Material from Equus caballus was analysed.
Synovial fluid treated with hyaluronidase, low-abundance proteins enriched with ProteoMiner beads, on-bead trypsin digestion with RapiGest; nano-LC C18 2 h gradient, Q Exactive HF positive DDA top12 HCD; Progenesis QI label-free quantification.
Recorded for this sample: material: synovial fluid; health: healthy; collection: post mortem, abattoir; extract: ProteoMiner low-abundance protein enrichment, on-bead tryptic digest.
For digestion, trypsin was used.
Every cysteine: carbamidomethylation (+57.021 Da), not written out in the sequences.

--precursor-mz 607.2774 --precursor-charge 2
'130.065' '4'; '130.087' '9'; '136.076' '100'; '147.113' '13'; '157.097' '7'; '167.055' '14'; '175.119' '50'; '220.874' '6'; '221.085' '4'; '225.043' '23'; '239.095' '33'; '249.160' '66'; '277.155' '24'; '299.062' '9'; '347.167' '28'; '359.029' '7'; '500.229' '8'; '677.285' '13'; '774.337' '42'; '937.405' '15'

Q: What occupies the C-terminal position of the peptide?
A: Arginine, R.

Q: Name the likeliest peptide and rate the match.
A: LYYPSQDGDR
Reliability: 99%

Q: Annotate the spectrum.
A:
- immonium Y, 136.076
- y1, 175.119
- a2, 249.160
- b2, 277.155
- y3, 347.167
- y6, 677.285
- y7, 774.337
- y8, 937.405

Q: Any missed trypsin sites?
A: No missed sites.

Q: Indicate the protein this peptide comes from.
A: 1-alkyl-2-acetylglycerophosphocholine esterase (PLA2G7, A0A9L0S6X4), residues 151 to 160.

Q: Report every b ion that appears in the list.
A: b2.

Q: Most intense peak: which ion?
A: At m/z 136.076: immonium Y, corresponding to the immonium ion of tyrosine.